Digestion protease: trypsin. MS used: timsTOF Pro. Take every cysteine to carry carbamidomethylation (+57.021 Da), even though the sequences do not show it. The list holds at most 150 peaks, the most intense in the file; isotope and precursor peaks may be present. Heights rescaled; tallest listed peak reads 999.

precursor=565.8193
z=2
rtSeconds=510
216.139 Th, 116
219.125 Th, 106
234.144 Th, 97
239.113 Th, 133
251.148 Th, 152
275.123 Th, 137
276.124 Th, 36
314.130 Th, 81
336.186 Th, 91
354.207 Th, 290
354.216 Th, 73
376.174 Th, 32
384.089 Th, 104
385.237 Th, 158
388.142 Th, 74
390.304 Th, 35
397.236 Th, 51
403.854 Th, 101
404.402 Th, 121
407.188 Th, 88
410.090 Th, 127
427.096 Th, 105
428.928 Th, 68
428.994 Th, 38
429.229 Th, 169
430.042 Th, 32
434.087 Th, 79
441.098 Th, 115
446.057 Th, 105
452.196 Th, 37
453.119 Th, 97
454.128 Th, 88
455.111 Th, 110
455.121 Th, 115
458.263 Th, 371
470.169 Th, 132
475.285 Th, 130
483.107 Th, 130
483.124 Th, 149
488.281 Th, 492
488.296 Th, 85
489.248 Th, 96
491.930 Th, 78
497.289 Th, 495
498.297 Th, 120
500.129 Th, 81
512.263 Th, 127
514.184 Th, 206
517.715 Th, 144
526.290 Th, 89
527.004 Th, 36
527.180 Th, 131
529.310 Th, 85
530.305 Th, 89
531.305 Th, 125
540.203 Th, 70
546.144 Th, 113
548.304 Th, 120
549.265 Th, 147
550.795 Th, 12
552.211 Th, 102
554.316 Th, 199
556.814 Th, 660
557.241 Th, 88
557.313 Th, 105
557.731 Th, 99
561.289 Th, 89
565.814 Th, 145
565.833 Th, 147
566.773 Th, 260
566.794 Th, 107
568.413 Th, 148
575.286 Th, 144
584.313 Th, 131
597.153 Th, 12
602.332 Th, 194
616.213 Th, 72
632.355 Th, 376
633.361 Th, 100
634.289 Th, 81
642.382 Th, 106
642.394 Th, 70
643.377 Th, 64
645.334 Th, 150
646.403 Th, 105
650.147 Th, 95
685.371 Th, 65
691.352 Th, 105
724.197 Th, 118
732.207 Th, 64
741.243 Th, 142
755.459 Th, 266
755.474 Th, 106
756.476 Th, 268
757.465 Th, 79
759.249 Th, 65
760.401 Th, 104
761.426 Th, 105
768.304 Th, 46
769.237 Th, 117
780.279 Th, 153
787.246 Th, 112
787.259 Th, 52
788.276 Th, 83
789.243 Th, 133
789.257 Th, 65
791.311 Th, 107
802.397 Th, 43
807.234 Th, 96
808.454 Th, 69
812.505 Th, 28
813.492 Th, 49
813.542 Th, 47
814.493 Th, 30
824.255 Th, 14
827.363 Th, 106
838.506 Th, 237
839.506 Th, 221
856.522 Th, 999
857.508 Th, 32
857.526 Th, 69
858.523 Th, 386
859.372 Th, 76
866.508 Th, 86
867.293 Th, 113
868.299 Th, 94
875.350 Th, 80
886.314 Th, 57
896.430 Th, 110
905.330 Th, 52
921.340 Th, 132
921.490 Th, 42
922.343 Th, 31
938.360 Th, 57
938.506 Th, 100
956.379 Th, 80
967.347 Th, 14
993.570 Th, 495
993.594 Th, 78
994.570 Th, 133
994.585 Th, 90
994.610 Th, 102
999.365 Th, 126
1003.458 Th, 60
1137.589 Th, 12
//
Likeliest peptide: HHTLLASPVR, probability 99%
PTMs: none
Theoretical neutral mass: 1129.6356 Da
Precursor neutral mass: 1129.624 Da
Cleavage: one end was not made by the enzyme
Order taken from the database: V9-R10
Peak identities: y8 856.52, p-H2O 2+ 556.81, y9 2+ 497.29, y4 458.26, y8-H2O 838.51, y8-H2O iso1 839.51, b5 602.33, b8 2+ 429.23, b2 275.12, y7 755.47, p-H2O 2+ iso1 557.31, b7 760.40, b9-H2O 938.51, b4 489.25, y9-H2O 2+ 488.30, y5 529.31, y9 993.59, y3-NH3 354.22, y6 642.39, y8 iso1 857.53, b2 iso1 276.12, b3 376.17